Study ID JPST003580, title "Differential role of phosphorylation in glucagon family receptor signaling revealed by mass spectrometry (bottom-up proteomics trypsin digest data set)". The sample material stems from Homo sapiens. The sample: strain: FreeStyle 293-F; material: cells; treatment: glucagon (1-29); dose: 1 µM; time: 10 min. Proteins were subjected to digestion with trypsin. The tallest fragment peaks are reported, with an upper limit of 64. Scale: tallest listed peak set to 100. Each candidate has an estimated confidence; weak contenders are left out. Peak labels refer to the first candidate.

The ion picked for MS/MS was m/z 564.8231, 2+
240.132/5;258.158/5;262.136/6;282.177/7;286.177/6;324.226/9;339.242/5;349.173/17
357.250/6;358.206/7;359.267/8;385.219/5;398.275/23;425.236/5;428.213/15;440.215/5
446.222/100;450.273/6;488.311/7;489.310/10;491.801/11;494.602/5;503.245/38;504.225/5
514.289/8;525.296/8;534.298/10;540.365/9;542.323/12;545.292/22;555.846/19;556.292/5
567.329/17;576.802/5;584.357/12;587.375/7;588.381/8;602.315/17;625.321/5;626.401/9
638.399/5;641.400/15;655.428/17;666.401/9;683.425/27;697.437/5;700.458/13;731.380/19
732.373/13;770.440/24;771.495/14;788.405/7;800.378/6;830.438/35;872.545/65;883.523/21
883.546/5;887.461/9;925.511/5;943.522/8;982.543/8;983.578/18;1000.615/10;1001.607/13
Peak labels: 262.136 y2 +DK, 349.173 y3 +S, 446.222 y4 +P, 545.292 y5 +V, 731.380 y6 +W, 830.438 y7 +V, 943.522 y8 +L, 398.275 b3 +[Carbamidomethyl]-KLV, 584.357 b4 +W, 683.425 b5 +V, 982.543 b8 +PSD, 428.213 y4-18, 925.511 y8-18, 282.177 b2-17, 567.329 b4-17, 666.401 b5-17, 655.428 a5
Best candidate: [Carbamidomethyl]-KLVWVPSDK, 0.90
Mods: carbamidomethylation on the N-terminus | Formula: C53H85N13O14 | Monoisotopic mass: 1127.6339 Da | Precursor error: -2.0 ppm | Share of listed intensity explained: 40% | Bond coverage: 8 of 8 | From protein: Myosin-9 (MYH9, P35579) | Taxon: Homo sapiens | Observed mass: 1127.632 Da | Order not fixed by the main ion series: none